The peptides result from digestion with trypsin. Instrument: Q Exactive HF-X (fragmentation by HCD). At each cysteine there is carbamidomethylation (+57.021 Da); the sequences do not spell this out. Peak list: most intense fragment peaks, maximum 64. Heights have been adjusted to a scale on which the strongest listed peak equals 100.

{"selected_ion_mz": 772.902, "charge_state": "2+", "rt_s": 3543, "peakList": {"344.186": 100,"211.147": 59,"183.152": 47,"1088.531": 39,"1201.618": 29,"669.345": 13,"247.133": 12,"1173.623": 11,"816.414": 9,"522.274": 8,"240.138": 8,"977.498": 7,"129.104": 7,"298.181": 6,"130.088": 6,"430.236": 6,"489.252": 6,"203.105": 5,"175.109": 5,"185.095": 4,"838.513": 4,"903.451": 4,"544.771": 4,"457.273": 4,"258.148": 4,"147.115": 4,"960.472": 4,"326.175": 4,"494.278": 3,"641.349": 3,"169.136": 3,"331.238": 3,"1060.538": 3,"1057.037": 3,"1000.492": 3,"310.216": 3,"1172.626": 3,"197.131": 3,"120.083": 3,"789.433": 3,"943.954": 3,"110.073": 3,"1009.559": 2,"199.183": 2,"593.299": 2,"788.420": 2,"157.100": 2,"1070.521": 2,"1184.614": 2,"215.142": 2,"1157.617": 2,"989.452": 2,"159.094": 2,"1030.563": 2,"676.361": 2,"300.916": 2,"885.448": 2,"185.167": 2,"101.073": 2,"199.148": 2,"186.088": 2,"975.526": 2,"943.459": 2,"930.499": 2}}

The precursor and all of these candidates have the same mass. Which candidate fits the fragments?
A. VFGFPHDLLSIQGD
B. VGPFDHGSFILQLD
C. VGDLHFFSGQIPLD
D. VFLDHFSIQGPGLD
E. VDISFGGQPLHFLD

C = VGDLHFFSGQIPLD. Ion matches (b and y): 0 for A, 2 for B, 12 for C, 2 for D and 1 for E.

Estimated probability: 99%
Peak identities: y2 (247.133), y3 (344.186), y4 (457.273), b2 (157.100), b5 (522.274), b6 (669.345), b7 (816.414), b8 (903.451), b9 (960.472), b10 (1088.531), b10^2 (544.771), b11 (1201.618), y3-H2O (326.175), b10-H2O (1070.521), a2 (129.104), a5 (494.278), a6 (641.349), a7 (788.420), a10 (1060.538), a11 (1173.623), int IP-CO (183.152), int GQ (186.088), int IP (211.147), imm(Q) (101.073), imm(H) (110.073), imm(F) (120.083)